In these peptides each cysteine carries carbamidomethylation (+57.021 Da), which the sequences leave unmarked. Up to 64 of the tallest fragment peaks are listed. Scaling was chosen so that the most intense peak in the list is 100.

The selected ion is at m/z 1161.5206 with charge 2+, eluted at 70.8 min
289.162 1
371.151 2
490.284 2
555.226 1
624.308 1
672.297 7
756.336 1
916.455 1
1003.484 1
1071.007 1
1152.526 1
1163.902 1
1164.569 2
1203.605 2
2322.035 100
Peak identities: 289.162 y3 +GGR, 916.455 y8, 1003.484 y9 +S, 672.297 b7, 555.226 b6-H2O, 1152.526 precursor-H2O(2+), 2322.035 precursor
Top candidate: MPDGTAVTTMDAQSYYTTVGGR - toss-up
Observed mass: 2321.027 Da

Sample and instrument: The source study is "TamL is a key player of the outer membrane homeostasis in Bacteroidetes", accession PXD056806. The sample was taken from Flavobacterium johnsoniae. Recorded for this sample: medium: CYE medium. The digesting enzyme was trypsin. The instrument in this experiment was timsTOF Pro.